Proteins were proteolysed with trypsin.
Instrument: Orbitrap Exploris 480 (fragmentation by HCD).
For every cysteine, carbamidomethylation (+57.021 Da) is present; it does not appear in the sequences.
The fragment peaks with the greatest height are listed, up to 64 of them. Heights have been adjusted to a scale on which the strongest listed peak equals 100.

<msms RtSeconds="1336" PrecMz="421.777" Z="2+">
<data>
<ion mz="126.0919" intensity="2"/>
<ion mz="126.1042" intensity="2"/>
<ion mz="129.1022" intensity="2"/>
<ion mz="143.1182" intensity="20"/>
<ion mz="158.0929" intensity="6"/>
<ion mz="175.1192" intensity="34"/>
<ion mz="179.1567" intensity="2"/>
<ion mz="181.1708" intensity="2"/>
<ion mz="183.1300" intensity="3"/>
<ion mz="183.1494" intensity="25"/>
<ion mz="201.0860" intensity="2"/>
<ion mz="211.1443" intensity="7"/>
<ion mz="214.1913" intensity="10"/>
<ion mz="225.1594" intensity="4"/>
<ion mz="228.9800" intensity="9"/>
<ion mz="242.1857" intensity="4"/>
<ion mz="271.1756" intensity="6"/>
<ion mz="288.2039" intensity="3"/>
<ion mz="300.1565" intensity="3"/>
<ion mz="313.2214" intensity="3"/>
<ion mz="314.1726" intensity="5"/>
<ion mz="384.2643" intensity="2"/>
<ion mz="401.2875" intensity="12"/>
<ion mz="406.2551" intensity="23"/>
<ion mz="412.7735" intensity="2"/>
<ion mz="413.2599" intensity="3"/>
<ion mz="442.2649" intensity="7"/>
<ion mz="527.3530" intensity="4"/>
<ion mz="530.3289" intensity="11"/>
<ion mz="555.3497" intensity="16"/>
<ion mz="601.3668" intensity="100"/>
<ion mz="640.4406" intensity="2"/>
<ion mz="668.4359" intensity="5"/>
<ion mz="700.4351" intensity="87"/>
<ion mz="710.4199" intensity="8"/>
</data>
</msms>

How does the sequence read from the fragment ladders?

The precursor's neutral mass is 841.539 Da, given m/z 421.777 and charge 2+.

y ladder (C-terminus first), start = water + proton (19.018):
y1 175.1192: +156.1014 = R
y2 288.2039: +113.0847 = L/I
y3 401.2875: +113.0836 = L/I
y4 530.3289: +129.0414 = E
y5 601.3668: +71.0379 = A
y6 700.4351: +99.0683 = V
The gap from the last y ion to the whole peptide (MH+) is 142.11, which corresponds to K(+14.02)

b series, N-terminal residue first, counted from a proton (1.007):
b2 242.1857: +241.1784 = a gap that could be K + L/I
b3 313.2214: +71.0357 = A
b4 442.2649: +129.0435 = E
b5 555.3497: +113.0848 = L/I
b6 668.4359: +113.0862 = L/I
End of the b ladder to MH+ - H2O: 156.10 = R

Result: K(me)VAELIR, 841.539 Da (calculated). The mass differences alone cannot distinguish L from I.

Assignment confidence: 90%
Fragment matches: {"158.0929": "y1-NH3", "175.1192": "y1", "201.0860": "internal AE", "214.1913": "a2", "225.1594": "b2-NH3", "242.1857": "b2", "271.1756": "y2-NH3", "288.2039": "y2", "300.1565": "internal VAE", "313.2214": "b3", "314.1726": "internal AEL", "384.2643": "y3-NH3", "401.2875": "y3", "412.7735": "precursor-H2O²⁺", "413.2599": "precursor-NH3²⁺", "442.2649": "b4", "527.3530": "a5", "530.3289": "y4", "555.3497": "b5", "601.3668": "y5", "640.4406": "a6", "668.4359": "b6", "700.4351": "y6"}